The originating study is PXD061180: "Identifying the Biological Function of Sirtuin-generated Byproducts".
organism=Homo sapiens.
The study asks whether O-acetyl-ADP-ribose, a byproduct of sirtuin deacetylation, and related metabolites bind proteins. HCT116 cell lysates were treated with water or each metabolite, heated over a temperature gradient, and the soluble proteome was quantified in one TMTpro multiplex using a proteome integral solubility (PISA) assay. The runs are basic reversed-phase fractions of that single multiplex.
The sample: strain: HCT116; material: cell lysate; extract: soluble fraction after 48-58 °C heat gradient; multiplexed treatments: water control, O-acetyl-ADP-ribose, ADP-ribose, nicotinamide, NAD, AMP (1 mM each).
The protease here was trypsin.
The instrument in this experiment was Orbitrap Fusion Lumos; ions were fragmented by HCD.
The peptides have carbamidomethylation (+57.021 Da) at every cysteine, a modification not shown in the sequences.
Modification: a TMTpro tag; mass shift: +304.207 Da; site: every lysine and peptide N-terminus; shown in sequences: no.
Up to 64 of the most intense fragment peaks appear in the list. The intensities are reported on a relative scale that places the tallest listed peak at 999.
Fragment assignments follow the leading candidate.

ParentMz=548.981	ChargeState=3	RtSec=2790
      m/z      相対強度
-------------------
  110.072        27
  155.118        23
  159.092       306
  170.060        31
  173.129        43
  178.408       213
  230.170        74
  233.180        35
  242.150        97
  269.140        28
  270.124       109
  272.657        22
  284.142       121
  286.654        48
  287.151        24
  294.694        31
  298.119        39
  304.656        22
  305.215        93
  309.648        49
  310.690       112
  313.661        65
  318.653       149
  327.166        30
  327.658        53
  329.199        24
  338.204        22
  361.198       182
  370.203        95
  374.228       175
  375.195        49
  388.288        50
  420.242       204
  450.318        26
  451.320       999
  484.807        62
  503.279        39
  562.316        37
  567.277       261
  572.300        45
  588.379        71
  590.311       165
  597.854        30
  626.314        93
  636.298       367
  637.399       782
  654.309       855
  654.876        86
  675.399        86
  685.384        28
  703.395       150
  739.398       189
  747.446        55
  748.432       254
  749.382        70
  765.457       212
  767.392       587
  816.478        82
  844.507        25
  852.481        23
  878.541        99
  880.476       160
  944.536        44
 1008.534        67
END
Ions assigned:
* 451.320 = y1
* 654.309 = b3
* 637.399 = y2
* 767.392 = b4
* 636.298 = b3-H2O
* 159.092 = imm. W
* 567.277 = b2
* 748.432 = y3-NH3
* 765.457 = y3
* 420.242 = b1
* 739.398 = a4
* 590.311 = b3-CH4SO
* 880.476 = b5
* 703.395 = b4-CH4SO
* 310.690 = y2-NH3++
* 878.541 = y4
* 242.150 = IQ internal
* 626.314 = a3
* 305.215 = cleaved tag
* 816.478 = b5-CH4SO
* 749.382 = b4-H2O
* 1008.534 = b6
* 747.446 = y3-H2O
* 944.536 = b6-CH4SO
* 503.279 = b2-CH4SO
* 852.481 = a5
Potential peptides: {"DM(ox)SIIQWK": 0.99}
Formula: C62[13C]14H123N13[15N]4O20S; Calculated mass: 1643.9202 Da; Cleavages seen: 7 of 7; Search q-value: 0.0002; From protein: Echinoderm microtubule-associated protein-like 4 (EML4, Q9HC35); Protein's organism: Homo sapiens; Observed mass: 1643.921 Da